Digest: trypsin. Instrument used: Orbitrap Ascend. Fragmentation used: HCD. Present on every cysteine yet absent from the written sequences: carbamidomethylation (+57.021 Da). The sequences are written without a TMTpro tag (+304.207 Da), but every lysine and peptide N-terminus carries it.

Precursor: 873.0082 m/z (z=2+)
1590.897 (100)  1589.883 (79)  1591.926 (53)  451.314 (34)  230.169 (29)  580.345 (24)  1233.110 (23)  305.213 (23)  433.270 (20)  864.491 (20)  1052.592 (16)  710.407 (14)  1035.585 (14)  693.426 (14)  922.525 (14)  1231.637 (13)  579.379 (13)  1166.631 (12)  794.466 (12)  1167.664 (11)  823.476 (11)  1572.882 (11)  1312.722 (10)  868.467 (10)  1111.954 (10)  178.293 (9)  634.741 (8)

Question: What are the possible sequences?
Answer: QFLTQLMQK (prob. 0.99)

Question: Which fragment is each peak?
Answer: 305.21 [tag ion] | 433.27 [b1] | 451.31 [y1] | 579.38 [y2] | 580.35 [b2] | 693.43 [b3] | 710.41 [y3] | 794.47 [b4] | 864.49 [precursor-NH3^2+] | 922.53 [b5] | 1035.59 [y6-NH3] | 1052.59 [y6] | 1166.63 [b7]

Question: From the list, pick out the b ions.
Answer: b1, b2, b3, b4, b5 and b7.

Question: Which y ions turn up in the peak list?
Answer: y1, y2, y3 and y6.